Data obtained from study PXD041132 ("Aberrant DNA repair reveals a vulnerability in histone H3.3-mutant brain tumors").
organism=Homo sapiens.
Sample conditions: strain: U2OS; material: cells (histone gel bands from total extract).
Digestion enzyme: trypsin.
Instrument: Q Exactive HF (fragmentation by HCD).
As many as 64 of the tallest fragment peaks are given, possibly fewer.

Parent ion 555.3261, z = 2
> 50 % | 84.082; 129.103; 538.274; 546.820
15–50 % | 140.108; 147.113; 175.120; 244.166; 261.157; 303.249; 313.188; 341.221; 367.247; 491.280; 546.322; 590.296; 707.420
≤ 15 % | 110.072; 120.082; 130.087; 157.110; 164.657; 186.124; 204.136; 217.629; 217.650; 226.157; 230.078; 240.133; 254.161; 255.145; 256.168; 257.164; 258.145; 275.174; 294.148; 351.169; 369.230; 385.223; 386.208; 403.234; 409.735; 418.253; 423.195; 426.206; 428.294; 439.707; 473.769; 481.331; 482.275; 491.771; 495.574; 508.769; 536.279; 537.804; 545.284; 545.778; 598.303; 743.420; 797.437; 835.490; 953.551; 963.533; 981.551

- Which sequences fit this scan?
  RPLPKDQQK, probability 99%

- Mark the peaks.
  - 129.10: y1-H2O
- 546.82: prec-NH3 2+
- 84.08: imm(K-NH3)
- 707.42: b6
- 367.25: b3
- 546.32: prec-H2O 2+
- 147.11: y1
- 254.16: b2
- 743.42: y6
- 130.09: y1-NH3
- 835.49: b7
- 386.21: y3-NH3
- 385.22: y3-H2O
- 409.74: b7-NH3 2+
- 473.77: b8-NH3 2+
- 953.55: y8
- 403.23: y3
- 963.53: b8
- 482.28: b8 2+
- 275.17: y2
- 257.16: y2-H2O
- 258.15: y2-NH3
- 418.25: b7 2+

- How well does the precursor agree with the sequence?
  The calculated m/z equals 555.3249; accordingly, the error equals +2.1 ppm.

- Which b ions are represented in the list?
  b2, b3, b6, b7 and b8.

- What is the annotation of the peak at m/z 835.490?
  m/z 835.490 is labelled b7, which refers to the first 7 residues (RPLPKDQ), charge 1+.